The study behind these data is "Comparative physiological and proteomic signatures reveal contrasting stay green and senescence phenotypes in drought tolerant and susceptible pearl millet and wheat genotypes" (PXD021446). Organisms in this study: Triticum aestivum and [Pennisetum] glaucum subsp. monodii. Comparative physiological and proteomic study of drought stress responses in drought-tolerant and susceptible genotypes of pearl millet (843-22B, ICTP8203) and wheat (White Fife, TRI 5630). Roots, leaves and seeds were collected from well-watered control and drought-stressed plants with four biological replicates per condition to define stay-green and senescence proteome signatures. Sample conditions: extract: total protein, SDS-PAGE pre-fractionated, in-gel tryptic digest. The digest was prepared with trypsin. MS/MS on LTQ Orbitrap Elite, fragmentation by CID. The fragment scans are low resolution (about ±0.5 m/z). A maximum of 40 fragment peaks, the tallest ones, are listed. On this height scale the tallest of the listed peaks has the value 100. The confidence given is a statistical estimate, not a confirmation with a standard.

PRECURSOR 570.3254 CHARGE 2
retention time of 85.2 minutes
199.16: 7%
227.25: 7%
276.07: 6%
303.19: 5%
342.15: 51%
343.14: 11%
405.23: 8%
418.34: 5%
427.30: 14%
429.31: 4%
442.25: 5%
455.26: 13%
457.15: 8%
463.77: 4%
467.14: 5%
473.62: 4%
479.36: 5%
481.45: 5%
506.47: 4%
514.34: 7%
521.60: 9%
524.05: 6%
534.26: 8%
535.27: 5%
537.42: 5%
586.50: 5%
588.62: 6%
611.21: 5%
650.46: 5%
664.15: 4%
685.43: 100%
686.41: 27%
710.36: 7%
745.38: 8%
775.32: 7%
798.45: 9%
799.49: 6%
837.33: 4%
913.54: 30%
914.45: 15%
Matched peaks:
  303.19 y2 +QR
  418.34 y3 +D
  685.43 y6 +PGL
  798.45 y7 +L
  913.54 y8 +D
  227.25 b2 +LI
  342.15 b3 +D
  455.26 b4 +L
  514.34 y4-17
  534.26 b5-18
  199.16 a2
  427.30 a4
  686.41 y6 iso1
  799.49 y7 iso1
  914.45 y8 iso1
Peptide: LIDLPGLDQR, 0.65; LIDLPGIDQR, 0.35
Leucine and isoleucine cannot be told apart here.